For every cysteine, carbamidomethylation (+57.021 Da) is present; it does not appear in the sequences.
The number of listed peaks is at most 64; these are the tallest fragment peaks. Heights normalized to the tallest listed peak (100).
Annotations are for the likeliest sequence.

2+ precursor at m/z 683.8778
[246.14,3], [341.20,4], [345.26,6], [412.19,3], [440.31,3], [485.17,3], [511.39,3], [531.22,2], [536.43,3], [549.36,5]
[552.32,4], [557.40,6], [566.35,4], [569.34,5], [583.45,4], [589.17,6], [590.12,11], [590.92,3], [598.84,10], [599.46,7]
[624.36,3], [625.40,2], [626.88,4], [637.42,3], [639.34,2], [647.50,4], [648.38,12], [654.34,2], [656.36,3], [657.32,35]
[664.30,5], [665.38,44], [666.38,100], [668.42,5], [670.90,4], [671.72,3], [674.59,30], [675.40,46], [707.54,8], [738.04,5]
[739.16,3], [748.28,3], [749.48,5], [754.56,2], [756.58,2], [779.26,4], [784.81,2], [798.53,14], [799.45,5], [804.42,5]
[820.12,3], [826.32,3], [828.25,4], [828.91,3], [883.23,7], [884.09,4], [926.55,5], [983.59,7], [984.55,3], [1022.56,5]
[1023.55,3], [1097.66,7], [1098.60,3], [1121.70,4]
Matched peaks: {"y2": 246.14, "y3": 345.26, "y7": 798.53, "y8": 926.55, "y9": 983.59, "y10": 1097.66, "y10^2+": 549.36, "y11^2+": 598.84, "y12^2+": 648.38, "b6": 569.34, "b10": 1022.56, "b11": 1121.70, "y6-17": 668.42, "b6-17": 552.32, "b7-17": 665.38, "parent-18^2+": 674.59, "y7 iso1": 799.45, "y9 iso1": 984.55, "b10 iso1": 1023.55, "y10 iso1": 1098.60}
Ranked matches:
* AVVNGQLPGWVAR	0.99
Elemental formula: C62H99N19O16 | Precursor error: -7.8 ppm | Share of listed intensity explained: 34% | Source protein: RAP domain-containing protein (CHLRE_15g640350v5, A0A2K3CWK9) | Location: 153-165 | Species: Chlamydomonas reinhardtii | Measured neutral mass: 1365.741 Da | Residues whose order the peaks leave open: L7-W10, A12-R13

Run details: This one is from Chlamydomonas reinhardtii. Sample details: run type: fraction series; strain: UTEX 2337 (cell wall-less); material: whole cells; extract: nuclear extract (CelLytic PN kit); method: size exclusion fractionation (BioSep-SEC-s4000), Orbitrap Fusion; fraction: 34. Digestion of the proteins employed trypsin. Fragment m/z values are accurate only to about 0.5.